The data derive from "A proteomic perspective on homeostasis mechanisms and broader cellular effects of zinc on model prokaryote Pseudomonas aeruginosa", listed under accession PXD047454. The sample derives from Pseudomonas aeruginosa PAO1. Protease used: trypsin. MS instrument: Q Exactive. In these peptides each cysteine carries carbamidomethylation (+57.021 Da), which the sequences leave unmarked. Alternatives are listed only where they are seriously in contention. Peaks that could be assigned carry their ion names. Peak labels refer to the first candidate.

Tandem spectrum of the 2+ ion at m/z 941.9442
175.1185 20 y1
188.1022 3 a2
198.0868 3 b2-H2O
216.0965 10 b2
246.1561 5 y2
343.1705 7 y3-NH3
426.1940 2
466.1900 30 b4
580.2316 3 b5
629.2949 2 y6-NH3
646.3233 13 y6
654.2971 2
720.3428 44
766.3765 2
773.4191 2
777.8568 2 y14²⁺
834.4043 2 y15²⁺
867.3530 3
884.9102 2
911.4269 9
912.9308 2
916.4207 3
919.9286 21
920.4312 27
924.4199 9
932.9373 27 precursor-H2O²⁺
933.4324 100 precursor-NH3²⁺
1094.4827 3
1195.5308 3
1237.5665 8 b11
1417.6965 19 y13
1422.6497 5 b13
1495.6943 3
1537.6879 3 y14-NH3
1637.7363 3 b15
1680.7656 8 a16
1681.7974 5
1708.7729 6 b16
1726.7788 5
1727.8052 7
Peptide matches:
#1 NTIDNLTNISENATNAR, carrying a sodium ion in place of a proton (+21.982 Da) at an undetermined site (0.90)
Source protein: B-type flagellin (fliC, P72151) | Location: 428-444 | Protein's organism: Pseudomonas aeruginosa